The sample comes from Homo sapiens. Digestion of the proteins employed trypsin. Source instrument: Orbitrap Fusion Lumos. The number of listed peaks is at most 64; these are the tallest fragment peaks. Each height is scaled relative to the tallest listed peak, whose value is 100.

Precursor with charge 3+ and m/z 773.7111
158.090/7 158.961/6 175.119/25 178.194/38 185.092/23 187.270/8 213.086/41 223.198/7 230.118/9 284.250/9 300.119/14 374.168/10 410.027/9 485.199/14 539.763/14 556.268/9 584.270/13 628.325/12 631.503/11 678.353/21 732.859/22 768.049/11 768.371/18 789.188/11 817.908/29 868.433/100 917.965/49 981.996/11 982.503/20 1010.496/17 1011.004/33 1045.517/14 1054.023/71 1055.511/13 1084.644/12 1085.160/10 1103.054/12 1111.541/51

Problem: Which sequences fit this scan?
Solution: PDSGQVTAVGTLDREDEQFVR
ID confidence: 0.99

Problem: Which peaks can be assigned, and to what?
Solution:
y15++ 868.433
y19++ 1054.023
y20++ 1111.541
y16++ 917.965
b2 213.086
y14++ 817.908
y1 175.119
a2 185.092
y12++ 732.859
y5 678.353
y17++ 13C 982.503
b3 300.119
y8++ 539.763
y19-NH3++ 1045.517
b5 485.199
b6 584.270
y17++ 981.996
a6 556.268
y1-NH3 158.090

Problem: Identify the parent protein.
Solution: Cadherin-3 (CDH3, P22223), residues 490 to 510.

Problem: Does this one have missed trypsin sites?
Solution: 1, after R14.

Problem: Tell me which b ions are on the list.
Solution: b2, b3, b5 and b6.